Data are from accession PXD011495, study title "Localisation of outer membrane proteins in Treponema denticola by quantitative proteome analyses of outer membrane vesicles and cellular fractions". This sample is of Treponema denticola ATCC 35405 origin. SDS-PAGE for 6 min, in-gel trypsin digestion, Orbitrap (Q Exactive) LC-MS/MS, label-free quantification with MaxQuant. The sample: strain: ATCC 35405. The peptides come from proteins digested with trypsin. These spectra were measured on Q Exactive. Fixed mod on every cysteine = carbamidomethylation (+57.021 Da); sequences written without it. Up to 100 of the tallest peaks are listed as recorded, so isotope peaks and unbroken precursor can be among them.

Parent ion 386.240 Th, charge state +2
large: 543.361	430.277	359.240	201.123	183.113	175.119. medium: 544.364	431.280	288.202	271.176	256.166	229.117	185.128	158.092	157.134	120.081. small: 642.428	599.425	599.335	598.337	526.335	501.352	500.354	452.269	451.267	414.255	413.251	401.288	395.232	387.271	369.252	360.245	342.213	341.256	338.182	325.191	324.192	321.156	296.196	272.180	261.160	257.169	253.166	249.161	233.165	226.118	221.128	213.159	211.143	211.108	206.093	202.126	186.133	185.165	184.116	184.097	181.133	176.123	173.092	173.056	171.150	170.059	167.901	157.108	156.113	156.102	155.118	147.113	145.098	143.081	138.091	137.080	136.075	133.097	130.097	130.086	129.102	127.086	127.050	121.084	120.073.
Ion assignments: y1 (175.12), y2 (288.20), y3 (359.24), y4 (430.28), y5 (543.36), y6 (642.43), b2 (229.12), y1-H2O (157.11), y1-NH3 (158.09), y2-NH3 (271.18), y3-NH3 (342.21), y4-NH3 (413.25), y5-NH3 (526.34), b2-H2O (211.11), b3-H2O (324.19), b4-H2O (395.23), a2 (201.12), int. AA (143.08), int. LA-CO (157.13), int. LA (185.13), int. VL-CO (185.17), int. VL (213.16), int. LAA (256.17), int. LAAI (369.25), y1 iso1 (176.12), int. LA iso1 (186.13), a2 iso1 (202.13), int. LAA iso1 (257.17), y2-NH3 iso1 (272.18), y3 iso1 (360.25), y4-NH3 iso1 (414.26), y4 iso1 (431.28), y5 iso1 (544.36)
Rank 1: EVLAAIR
Assignment confidence: 99%
Other contenders: nothing close
PTMs: none
Chemical formula: C34H62N10O10
Intensity explained: 75%
Protein match: Methyl-accepting chemotaxis protein (TDE_2270, Q73KE8)
Position in protein: 612-618
Protein's organism: Treponema denticola
Precursor neutral mass: 770.465 Da
Order not shown by the fragments: none